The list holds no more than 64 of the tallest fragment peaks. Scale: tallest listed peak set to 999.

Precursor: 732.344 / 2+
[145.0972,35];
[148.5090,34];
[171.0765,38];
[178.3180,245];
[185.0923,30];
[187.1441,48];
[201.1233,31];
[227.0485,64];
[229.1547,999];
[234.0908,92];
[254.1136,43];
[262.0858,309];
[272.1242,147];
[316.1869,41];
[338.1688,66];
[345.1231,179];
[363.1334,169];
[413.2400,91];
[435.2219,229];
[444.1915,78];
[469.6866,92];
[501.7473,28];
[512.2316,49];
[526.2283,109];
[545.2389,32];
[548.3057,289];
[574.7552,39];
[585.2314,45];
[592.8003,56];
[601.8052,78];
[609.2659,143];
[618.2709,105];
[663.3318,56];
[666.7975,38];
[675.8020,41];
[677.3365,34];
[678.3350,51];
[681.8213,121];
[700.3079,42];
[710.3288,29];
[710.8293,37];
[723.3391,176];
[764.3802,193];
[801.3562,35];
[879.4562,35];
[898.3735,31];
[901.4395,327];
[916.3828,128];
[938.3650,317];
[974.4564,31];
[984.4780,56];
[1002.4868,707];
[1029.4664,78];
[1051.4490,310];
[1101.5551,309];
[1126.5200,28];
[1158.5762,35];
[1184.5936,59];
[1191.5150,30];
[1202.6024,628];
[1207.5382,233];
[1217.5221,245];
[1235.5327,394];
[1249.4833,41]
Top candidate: TC[Carbamidomethyl]TVTHTDLPSPL and a sodium ion in place of a proton (+21.982 Da), position not fixed by the fragments 90%
Precursor neutral mass: 1462.673 Da
What each peak is: 229.1547 [y2]; 1002.4868 [y9]; 1202.6024 [y11]; 1235.5327 [b11]; 901.4395 [y8]; 938.3650 [b8]; 1051.4490 [b9]; 262.0858 [b2]; 1101.5551 [y10]; 1217.5221 [b11-H2O]; 1207.5382 [a11]; 764.3802 [y7]; 345.1231 [b3-H2O]; 723.3391 [prec-H2O²⁺]; 363.1334 [b3]; 609.2659 [b11-H2O²⁺]; 681.8213 [y12²⁺]; 526.2283 [b9²⁺]; 618.2709 [b11²⁺]; 234.0908 [a2]; 469.6866 [b8²⁺]; 413.2400 [y4]; 444.1915 [b4-H2O]; 601.8052 [y11²⁺]; 1184.5936 [y11-H2O]; 592.8003 [y11-H2O²⁺]; 984.4780 [y9-H2O]; 663.3318 [y6]; 700.3079 [b6]; 316.1869 [y3]; 574.7552 [b10²⁺]; 666.7975 [b12²⁺]; 801.3562 [b7]; 545.2389 [b5-H2O]; 201.1233 [int. TV]; 185.0923 [int. PS]; 501.7473 [y9²⁺]

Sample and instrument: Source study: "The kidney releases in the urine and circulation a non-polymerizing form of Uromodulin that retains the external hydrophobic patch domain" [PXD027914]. Species of origin: Homo sapiens. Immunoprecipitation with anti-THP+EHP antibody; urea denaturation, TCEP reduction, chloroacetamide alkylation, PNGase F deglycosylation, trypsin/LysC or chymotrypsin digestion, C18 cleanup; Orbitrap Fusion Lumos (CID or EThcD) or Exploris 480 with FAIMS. Experimental condition: method: Orbitrap Fusion Lumos, chymotrypsin digest, EThcD. The protein sample was treated with chymotrypsin for digestion. Fragmentation | HCD.